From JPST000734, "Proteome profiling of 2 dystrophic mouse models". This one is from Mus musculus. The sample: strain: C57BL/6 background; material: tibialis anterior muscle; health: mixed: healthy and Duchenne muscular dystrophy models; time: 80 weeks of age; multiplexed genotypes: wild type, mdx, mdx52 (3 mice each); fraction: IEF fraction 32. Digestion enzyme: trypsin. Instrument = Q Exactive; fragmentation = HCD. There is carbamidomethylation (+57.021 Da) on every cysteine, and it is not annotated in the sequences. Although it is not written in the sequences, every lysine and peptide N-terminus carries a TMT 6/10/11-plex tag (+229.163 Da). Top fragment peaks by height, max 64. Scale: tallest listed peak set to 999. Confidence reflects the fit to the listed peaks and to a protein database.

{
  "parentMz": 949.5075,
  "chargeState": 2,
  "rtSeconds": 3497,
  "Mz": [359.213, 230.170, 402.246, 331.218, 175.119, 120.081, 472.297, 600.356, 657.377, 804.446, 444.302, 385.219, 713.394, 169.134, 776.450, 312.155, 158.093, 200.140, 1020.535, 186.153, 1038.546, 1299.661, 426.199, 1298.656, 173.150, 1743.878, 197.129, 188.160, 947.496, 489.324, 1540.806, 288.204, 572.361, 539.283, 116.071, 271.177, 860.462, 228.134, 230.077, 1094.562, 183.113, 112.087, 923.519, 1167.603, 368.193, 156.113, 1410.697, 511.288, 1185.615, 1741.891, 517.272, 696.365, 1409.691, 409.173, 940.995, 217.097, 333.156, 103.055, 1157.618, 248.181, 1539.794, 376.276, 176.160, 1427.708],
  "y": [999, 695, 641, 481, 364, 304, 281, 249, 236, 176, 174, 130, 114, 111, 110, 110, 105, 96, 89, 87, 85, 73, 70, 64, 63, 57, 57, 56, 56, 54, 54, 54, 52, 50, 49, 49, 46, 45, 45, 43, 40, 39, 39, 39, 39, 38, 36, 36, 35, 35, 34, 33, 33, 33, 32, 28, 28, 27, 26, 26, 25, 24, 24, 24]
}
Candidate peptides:
#1 EIQGFFSFPVDNLR, probability 99%
Modified residues: only the fixed ones
Molecular formula: C86[13C]4H133N20[15N]O24
Calculated mass: 1896.9937 Da
Explained intensity: 89%
From protein: Phosphoribosyl pyrophosphate synthase-associated protein 1 (Prpsap1, Q9D0M1)
Protein's organism: Mus musculus
Observed mass: 1897.000 Da
Order not fixed by the main ion series: P9-V10
Identified fragments: b1 359.21; intact tag 230.17; y3 402.25; a1 331.22; y1 175.12; F immonium 120.08; b2 472.30; b3 600.36; b4 657.38; b5 804.45; a2 444.30; y3-NH3 385.22; y6 713.39; PV-CO internal 169.13; a5 776.45; PVD internal 312.16; y1-NH3 158.09; NL-CO internal 200.14; b7-H2O 1020.54; b7 1038.55; y11 iso1 1299.66; PVDN internal 426.20; y11 1298.66; PV internal 197.13; y8 947.50; y2 288.20; a3 572.36; PVDNL internal 539.28; y2-NH3 271.18; y7 860.46; NL internal 228.13; DN internal 230.08; y9 1094.56; R-NH3 immonium 112.09; b8-H2O 1167.60; y12-NH3 iso1 1410.70; b8 1185.62; y4 517.27; y6-NH3 696.37; y12-NH3 1409.69; p-NH3(2+) 941.00; QGF internal 333.16; a8 1157.62; y13 1539.79